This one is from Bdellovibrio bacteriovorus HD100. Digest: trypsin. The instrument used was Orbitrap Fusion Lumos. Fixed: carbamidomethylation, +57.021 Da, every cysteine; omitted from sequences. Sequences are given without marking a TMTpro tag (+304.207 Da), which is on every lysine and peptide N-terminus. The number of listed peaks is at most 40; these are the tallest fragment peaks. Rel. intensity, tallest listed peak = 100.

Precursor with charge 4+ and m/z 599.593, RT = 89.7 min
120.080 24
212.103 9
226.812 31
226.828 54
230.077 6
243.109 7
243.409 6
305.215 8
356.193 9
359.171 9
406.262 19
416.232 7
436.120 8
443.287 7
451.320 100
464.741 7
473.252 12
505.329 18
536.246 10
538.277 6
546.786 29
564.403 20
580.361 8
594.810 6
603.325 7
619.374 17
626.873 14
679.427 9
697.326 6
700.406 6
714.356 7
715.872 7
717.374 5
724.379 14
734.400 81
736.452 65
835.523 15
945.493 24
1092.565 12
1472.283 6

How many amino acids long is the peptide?
16 residues long.

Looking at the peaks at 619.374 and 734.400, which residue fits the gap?
Delta = 115.026; match: aspartate (D) (residue mass 115.027).

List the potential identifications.
1) TVNDPNFLNQLVGDIK | 99%

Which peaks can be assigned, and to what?
y1 451.320, b4 734.400, y4 736.452, b6 945.493, immonium F 120.080, y2 564.403, b1 406.262, b2 505.329, b3 619.374, y5 835.523, b7 1092.565, y3 679.427, internal PNF 359.171, internal LNQ 356.193, internal PN 212.103, cleaved tag 305.215, internal NQ 243.109, internal PNFLNQ 714.356, internal ND 230.077, b4-NH3 717.374

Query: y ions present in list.
y1, y2, y3, y4 and y5.